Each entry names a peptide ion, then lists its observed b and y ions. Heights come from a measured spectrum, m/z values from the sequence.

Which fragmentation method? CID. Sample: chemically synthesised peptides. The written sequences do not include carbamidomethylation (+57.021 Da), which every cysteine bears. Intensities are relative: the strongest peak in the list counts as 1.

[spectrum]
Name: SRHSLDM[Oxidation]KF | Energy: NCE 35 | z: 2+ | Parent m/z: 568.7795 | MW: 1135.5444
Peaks
166.086 0.02 <y1>
244.140 0.08 <b2>
294.181 0.09 <y2>
335.167 0.01 <y5 2+>
348.675 0.01 <b6 2+>
381.199 0.03 <b3>
422.193 0.05 <b7 2+>
441.217 0.53 <y3>
468.231 0.06 <b4>
486.240 1.00 <b8 2+>
525.263 0.07 <y8 2+>
556.244 0.08 <y4>
581.315 0.13 <b5>
669.328 0.04 <y5>
696.342 0.84 <b6>
756.360 0.02 <y6>
843.378 0.16 <b7>
893.419 0.05 <y7>
971.473 0.02 <b8>

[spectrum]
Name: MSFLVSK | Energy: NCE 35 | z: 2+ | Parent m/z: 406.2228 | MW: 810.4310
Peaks
147.113 0.01 <y1>
219.080 0.24 <b2>
234.145 0.06 <y2>
297.186 0.03 <y5 2+>
333.213 0.07 <y3>
340.703 0.01 <y6 2+>
366.148 0.02 <b3>
446.297 0.09 <y4>
479.232 0.03 <b4>
578.301 0.03 <b5>
593.366 0.73 <y5>
665.333 0.01 <b6>
680.398 1.00 <y6>

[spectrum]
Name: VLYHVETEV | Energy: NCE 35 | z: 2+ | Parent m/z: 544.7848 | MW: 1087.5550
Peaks
213.160 0.10 <b2>
247.129 0.06 <y2>
257.145 0.01 <b4 2+>
306.679 0.01 <b5 2+>
348.177 0.16 <y3>
357.177 0.01 <y6 2+>
371.200 0.01 <b6 2+>
376.223 0.01 <b3>
421.724 0.05 <b7 2+>
477.219 0.46 <y4>
486.245 1.00 <b8 2+>
495.251 0.03 <y8 2+>
513.282 0.08 <b4>
576.288 0.02 <y5>
612.350 0.08 <b5>
713.346 0.03 <y6>
741.393 0.42 <b6>
842.441 0.27 <b7>
876.410 0.23 <y7>
971.483 0.85 <b8>
989.494 0.03 <y8>